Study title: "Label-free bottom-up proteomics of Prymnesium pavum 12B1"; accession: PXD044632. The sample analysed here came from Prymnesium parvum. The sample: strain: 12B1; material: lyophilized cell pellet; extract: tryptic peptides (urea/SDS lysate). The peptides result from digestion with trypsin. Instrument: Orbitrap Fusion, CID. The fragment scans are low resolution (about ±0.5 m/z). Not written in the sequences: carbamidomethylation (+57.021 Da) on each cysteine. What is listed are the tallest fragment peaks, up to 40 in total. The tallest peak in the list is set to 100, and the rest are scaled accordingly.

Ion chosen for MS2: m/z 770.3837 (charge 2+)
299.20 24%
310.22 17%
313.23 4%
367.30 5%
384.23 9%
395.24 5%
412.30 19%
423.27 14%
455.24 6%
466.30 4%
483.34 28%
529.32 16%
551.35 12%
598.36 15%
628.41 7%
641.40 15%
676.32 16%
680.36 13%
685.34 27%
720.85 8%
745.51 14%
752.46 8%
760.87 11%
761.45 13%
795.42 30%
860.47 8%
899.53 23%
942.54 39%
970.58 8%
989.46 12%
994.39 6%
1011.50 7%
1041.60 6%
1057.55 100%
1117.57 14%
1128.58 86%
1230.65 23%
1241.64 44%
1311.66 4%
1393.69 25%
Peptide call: VAQLADFDEQLYK (99%)
PTMs: none; Molecular formula: C70H106N16O23; Calculated monoisotopic mass: 1538.7617 Da; Mass error: -5.7 ppm; Intensity explained: 86%; Bonds covered: 12 of 12
Peaks accounted for:
299.20: b3
310.22: y2
384.23: a4
395.24: b4-NH3
412.30: b4
423.27: y3
455.24: a5
466.30: b5-NH3
483.34: b5
529.32: y8++
551.35: y4
598.36: b6
676.32: y11-H2O++
680.36: y5
685.34: y11++
720.85: y12++
745.51: b7
761.45: precursor-H2O++
795.42: y6
860.47: b8
942.54: y7
989.46: b9
1057.55: y8
1117.57: b10
1128.58: y9
1230.65: b11
1241.64: y10
1393.69: b12